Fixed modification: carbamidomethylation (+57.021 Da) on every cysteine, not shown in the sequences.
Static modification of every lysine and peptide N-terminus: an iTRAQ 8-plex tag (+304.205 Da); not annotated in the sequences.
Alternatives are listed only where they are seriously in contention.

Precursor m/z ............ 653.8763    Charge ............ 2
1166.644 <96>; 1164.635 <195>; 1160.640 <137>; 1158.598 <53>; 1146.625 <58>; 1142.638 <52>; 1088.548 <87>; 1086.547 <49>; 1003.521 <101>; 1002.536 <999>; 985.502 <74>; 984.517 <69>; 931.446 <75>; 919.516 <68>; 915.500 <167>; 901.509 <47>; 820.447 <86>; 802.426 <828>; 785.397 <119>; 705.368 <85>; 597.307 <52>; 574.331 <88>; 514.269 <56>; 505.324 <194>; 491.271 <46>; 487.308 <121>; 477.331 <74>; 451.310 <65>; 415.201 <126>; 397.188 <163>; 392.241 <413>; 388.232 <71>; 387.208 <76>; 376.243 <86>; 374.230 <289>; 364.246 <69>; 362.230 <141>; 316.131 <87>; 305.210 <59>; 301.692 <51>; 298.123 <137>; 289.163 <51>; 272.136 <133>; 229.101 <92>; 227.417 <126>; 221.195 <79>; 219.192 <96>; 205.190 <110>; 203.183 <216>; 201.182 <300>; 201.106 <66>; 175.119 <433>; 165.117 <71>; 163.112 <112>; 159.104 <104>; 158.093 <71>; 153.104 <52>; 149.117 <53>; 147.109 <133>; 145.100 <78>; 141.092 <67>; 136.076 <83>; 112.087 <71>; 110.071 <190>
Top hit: SLPMSVVNR
Confidence: confident, 99%
Matched intensity: 42% | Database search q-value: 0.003 | Peptide ends: one end was not made by the enzyme
Assigned peaks: y1 (175.119), y2 (289.163), y3 (388.232), y4 (487.308), y5 (574.331), y6 (705.368), y7 (802.426), y8 (915.500), b1 (392.241), b2 (505.324), b5 (820.447), b6 (919.516), y1-NH3 (158.093), y2-NH3 (272.136), y7-NH3 (785.397), b6-H2O (901.509), a1 (364.246), a2 (477.331), internal PMS-H2O (298.123), internal PMS (316.131), internal PMSV (415.201), internal PMSVV (514.269), R-NH3 immonium (112.087), intact tag (305.210)

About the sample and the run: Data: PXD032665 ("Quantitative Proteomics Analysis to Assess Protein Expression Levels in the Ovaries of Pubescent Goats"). Organism: Capra hircus. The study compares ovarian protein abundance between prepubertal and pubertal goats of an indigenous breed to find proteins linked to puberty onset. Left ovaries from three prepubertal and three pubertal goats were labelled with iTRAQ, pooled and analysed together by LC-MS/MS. Proteolysis was carried out with trypsin. Instrument: Q Exactive HF.